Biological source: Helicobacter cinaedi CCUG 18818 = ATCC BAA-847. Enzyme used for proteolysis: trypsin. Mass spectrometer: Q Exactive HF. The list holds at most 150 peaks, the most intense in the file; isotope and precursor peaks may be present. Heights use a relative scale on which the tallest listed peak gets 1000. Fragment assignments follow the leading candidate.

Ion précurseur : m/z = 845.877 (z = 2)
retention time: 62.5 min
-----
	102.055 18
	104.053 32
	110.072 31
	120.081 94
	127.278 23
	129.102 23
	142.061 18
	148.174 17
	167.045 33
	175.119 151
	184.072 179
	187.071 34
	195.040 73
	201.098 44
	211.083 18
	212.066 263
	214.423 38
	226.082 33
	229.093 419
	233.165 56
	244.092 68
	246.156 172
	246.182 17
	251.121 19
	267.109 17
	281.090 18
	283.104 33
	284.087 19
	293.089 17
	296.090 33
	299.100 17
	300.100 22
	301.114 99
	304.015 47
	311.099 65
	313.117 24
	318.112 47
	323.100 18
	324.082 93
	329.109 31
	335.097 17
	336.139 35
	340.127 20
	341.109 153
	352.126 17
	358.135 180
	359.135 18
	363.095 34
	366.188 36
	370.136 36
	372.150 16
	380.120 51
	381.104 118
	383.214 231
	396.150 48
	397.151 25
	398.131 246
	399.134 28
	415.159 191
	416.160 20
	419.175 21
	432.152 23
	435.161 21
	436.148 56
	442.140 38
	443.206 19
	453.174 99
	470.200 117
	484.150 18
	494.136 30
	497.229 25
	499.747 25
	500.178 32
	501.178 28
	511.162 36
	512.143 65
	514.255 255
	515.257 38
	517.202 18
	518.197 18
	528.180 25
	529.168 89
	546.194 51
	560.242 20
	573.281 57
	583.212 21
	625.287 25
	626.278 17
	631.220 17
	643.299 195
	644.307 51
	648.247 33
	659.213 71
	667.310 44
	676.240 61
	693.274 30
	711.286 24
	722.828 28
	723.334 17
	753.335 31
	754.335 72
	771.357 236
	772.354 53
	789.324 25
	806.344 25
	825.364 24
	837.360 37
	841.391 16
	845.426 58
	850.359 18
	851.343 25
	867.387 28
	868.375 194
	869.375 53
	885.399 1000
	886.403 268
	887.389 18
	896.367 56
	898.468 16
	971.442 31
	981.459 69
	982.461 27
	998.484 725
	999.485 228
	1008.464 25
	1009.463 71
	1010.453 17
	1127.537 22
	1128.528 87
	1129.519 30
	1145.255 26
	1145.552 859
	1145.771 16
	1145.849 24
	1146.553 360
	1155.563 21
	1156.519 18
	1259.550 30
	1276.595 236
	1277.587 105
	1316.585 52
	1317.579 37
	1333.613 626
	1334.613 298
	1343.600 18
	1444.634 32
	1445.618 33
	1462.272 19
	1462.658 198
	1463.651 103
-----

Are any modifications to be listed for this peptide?
No modifications to list.

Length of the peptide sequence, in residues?
The peptide has 14 residues.

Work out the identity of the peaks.
y_7 at 885.399; y_9 at 1145.552; y_8 at 998.484; y_11 at 1333.613; b_2 at 229.093; y_9 13C at 1146.553; y_11 13C at 1334.613; y_7 13C at 886.403; b_2-NH3 at 212.066; y_4 at 514.255; b_4-NH3 at 398.131; y_6 at 771.357; y_10 at 1276.595; y_3 at 383.214; y_8 13C at 999.485; y_12 at 1462.658; y_5 at 643.299; y_7-NH3 at 868.375; b_4 at 415.159; b_3 at 358.135; y_2 at 246.156; b_3-NH3 at 341.109; y_1 at 175.119; y_12 13C at 1463.651; int(NEG) at 301.114; immonium F at 120.081; b_5-NH3 at 529.168; y_9-NH3 at 1128.528; y_6-NH3 at 754.335; y_8-NH3 at 981.459; int(NE) at 244.092; b_6-NH3 at 676.240; y_9++ at 573.281; y_7-NH3 13C at 869.375; y_6 13C at 772.354; y_11-NH3 at 1316.585; y_5 13C at 644.307; b_5 at 546.194; int(EGM) at 318.112; y_11++ at 667.310; a_2 at 201.098; y_4 13C at 515.257; y_11-NH3 13C at 1317.579; parent-NH3++ at 837.360; y_3-NH3 at 366.188; int(GMF) at 336.139; int(EG) at 187.071; int(NEG-H2O) at 283.104; int(NE-H2O) at 226.082; y_12-H2O at 1444.634; immonium M at 104.053; immonium H at 110.072; y_7-H2O at 867.387; y_12-H2O++ at 722.828; b_4-NH3 13C at 399.134; y_8-NH3 13C at 982.461; y_5-H2O at 625.287; y_4-NH3 at 497.229; y_8++ at 499.747; b_7-NH3 at 789.324; b_7 at 806.344; int(NEGM) at 432.152; int(EGM-H2O) at 300.100; y_9-H2O at 1127.537; b_3-H2O at 340.127; b_4 13C at 416.160; y_7++ at 443.206; b_2-H2O at 211.083; immonium E at 102.055; b_3 13C at 359.135; y_5-NH3 at 626.278; y_12-H2O++ 13C at 723.334; int(NQE) at 372.150

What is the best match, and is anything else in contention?
* NNEGMFINQEMHAR, 99%

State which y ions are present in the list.
y1, y2, y3, y4, y5, y6, y7, y8, y9, y10, y11 and y12.

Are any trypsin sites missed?
None.